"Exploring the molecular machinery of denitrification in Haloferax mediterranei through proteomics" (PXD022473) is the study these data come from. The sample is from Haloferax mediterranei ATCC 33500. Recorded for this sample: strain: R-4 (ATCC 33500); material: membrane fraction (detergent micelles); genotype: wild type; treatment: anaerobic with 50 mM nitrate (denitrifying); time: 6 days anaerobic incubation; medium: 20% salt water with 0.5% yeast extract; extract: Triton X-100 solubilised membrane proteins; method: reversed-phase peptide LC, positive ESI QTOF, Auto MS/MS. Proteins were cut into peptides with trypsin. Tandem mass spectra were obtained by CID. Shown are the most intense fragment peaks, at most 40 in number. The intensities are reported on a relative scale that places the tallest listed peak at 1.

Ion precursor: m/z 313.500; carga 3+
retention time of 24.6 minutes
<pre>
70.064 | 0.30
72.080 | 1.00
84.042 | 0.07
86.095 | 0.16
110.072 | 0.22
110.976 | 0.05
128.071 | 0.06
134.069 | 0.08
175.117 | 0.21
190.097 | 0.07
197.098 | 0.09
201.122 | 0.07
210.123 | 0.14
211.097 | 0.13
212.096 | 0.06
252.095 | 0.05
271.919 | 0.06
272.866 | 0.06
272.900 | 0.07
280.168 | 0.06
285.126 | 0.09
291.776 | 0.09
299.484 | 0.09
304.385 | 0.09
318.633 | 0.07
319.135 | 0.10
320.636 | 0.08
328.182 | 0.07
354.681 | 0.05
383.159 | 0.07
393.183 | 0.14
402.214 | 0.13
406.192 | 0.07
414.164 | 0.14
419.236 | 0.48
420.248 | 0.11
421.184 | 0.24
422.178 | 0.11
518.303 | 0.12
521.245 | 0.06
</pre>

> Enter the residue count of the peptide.
8 residues long.

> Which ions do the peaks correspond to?
175.117 y1 +R, 419.236 y3 +PF, 210.123 y3^2+, 518.303 y4 +V, 328.182 y5^2+ +H, 421.184 b4, 211.097 b4^2+, 402.214 y3-NH3, 393.183 a4, 70.064 imm P, 72.080 imm V, 84.042 imm E-H2O, 110.072 imm H

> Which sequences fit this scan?
PEGHVPFR (90%)

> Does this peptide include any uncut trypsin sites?
Missed cleavages: none.

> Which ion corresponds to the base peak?
m/z 72.080, ion imm V, the immonium ion of valine.

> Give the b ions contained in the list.
b4.

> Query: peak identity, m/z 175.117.
That's y1 at m/z 175.117, in other words the last residue (R), charge 1+.